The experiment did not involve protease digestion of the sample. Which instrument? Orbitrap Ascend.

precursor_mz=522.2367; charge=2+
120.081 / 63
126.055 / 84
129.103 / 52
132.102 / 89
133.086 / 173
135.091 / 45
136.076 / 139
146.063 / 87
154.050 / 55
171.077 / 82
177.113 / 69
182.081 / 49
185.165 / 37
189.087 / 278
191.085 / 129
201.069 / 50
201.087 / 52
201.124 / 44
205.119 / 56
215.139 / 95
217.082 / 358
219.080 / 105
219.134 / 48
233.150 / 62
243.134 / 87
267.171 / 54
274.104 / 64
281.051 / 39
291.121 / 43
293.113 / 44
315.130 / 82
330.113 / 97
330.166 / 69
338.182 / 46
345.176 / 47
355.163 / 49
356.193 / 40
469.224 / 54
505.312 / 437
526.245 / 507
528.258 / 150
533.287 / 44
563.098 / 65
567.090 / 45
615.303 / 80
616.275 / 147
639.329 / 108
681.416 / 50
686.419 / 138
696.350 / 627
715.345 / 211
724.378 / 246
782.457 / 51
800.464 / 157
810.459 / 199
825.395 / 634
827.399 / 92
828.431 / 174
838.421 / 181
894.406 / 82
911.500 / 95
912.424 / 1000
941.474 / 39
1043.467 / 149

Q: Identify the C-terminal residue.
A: Y = tyrosine.

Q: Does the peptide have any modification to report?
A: Nope.

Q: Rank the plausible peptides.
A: MSEGLGMRY [firm]

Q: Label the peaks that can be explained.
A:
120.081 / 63 [?]
126.055 / 84 [?]
129.103 / 52 [?]
132.102 / 89 [?]
133.086 / 173 [?]
135.091 / 45 [?]
136.076 / 139 [imm(Y)]
146.063 / 87 [?]
154.050 / 55 [?]
171.077 / 82 [?]
177.113 / 69 [?]
182.081 / 49 [y1]
185.165 / 37 [?]
189.087 / 278 [?]
191.085 / 129 [a2]
201.069 / 50 [b2-H2O]
201.087 / 52 [?]
201.124 / 44 [?]
205.119 / 56 [?]
215.139 / 95 [?]
217.082 / 358 [?]
219.080 / 105 [b2]
219.134 / 48 [?]
233.150 / 62 [?]
243.134 / 87 [?]
267.171 / 54 [?]
274.104 / 64 [internal SEG]
281.051 / 39 [?]
291.121 / 43 [?]
293.113 / 44 [?]
315.130 / 82 [?]
330.113 / 97 [b3-H2O]
330.166 / 69 [?]
338.182 / 46 [y2]
345.176 / 47 [?]
355.163 / 49 [?]
356.193 / 40 [?]
469.224 / 54 [y3]
505.312 / 437 [?]
526.245 / 507 [y4]
528.258 / 150 [?]
533.287 / 44 [?]
563.098 / 65 [?]
567.090 / 45 [?]
615.303 / 80 [?]
616.275 / 147 [?]
639.329 / 108 [y5]
681.416 / 50 [?]
686.419 / 138 [?]
696.350 / 627 [y6]
715.345 / 211 [?]
724.378 / 246 [?]
782.457 / 51 [?]
800.464 / 157 [?]
810.459 / 199 [?]
825.395 / 634 [y7]
827.399 / 92 [?]
828.431 / 174 [?]
838.421 / 181 [?]
894.406 / 82 [y8-H2O]
911.500 / 95 [?]
912.424 / 1000 [y8]
941.474 / 39 [?]
1043.467 / 149 [prec]
Likely interfering peptide: SEIVMEHSI [z=2] - y1 132.102, b2 217.082, y2 219.134, b3 330.166, y3 356.193, y5 616.275, y6 715.345, y7 828.431